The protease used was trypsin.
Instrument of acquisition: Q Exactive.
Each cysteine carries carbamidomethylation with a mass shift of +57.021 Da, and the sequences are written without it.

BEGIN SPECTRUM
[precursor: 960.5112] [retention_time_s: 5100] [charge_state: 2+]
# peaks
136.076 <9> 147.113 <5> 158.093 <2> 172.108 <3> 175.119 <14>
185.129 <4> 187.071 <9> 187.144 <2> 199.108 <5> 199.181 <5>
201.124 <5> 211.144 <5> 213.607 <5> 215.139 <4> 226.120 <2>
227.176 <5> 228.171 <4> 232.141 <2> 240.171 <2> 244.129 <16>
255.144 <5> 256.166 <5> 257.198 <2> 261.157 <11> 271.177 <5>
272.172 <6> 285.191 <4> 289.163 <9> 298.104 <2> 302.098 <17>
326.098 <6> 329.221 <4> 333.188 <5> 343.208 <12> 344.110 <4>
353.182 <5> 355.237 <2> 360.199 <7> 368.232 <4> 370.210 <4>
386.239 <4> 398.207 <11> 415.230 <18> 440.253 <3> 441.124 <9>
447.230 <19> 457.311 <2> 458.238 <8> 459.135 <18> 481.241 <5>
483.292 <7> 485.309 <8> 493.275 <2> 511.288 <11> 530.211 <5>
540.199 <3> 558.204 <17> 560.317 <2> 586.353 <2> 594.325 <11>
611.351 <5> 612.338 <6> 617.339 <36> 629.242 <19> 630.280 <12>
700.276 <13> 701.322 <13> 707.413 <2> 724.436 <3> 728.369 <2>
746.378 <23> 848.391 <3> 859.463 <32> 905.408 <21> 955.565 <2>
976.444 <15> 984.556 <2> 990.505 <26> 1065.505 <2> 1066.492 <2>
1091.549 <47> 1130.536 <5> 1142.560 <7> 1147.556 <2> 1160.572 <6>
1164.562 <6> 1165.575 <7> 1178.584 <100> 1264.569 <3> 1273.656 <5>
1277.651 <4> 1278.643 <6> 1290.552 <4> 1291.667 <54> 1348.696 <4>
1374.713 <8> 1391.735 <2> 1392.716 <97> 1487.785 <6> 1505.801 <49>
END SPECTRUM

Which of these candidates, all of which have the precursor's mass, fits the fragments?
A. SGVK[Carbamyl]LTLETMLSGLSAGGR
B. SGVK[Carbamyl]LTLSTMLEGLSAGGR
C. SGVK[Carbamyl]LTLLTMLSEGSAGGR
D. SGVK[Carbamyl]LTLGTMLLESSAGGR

The answer is B, SGVK[Carbamyl]LTLSTMLEGLSAGGR. The matched b and y ions number 13 for A, 17 for B, 12 for C and 11 for D.

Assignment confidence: strong
Assigned peaks:
158.093,y1-NH3
175.119,y1
187.071,EG internal
187.144,LT-CO internal
201.124,LS internal
215.139,LT internal
226.120,b3-H2O
232.141,y2
244.129,b3
257.198,K[Carbamyl]L-CO internal
271.177,VK[Carbamyl] internal
285.191,K[Carbamyl]L internal
289.163,y3
360.199,y4
368.232,K[Carbamyl]LT-H2O internal
386.239,K[Carbamyl]LT internal
398.207,b4-NH3
415.230,b4
447.230,y5
485.309,VK[Carbamyl]LT internal
511.288,b5-NH3
560.317,y6
611.351,b6-H2O
612.338,b6-NH3
617.339,y7
724.436,b7-H2O
728.369,y8-H2O
746.378,y8
859.463,y9
990.505,y10
1091.549,y11
1160.572,y12-H2O
1178.584,y12
1273.656,y13-H2O
1291.667,y13
1374.713,y14-H2O
1392.716,y14
1487.785,y15-H2O
1505.801,y15